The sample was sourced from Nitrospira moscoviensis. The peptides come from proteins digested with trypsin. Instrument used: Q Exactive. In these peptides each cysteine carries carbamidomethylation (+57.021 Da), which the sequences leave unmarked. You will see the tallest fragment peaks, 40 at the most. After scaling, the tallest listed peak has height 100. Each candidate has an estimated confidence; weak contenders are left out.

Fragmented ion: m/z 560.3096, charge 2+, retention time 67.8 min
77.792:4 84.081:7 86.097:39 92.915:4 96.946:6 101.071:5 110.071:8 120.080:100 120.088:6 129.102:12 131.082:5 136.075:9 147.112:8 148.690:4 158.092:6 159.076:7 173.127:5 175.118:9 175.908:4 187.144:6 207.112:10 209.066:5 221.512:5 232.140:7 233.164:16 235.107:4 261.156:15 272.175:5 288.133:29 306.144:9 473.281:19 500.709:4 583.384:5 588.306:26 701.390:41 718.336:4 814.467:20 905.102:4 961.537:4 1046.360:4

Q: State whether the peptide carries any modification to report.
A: Negative.

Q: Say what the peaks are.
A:
175.118 → y1 +R
232.140 → y2 +G
473.281 → y4 +QL
588.306 → y5 +D
701.390 → y6 +L
814.467 → y7 +L
961.537 → y8 +F
159.076 → b2 +AS
306.144 → b3 +F
158.092 → y1-NH3
288.133 → b3-H2O
131.082 → a2
207.112 → SF-CO internal
233.164 → FL-CO internal
235.107 → SF internal
261.156 → FL internal
86.097 → Imm-L/I
101.071 → Imm-Q
120.080 → Imm-F

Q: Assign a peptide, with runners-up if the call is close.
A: ASFLLDQLGR, 99%

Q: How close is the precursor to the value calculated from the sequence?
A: Using the theoretical m/z of 560.3115, one obtains an error of -3.4 ppm.

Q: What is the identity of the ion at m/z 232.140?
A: m/z 232.140, ion y2, the last 2 residues (GR), charge 1+.

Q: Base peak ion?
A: m/z 120.080 is due to Imm-F, that is, the immonium ion of phenylalanine.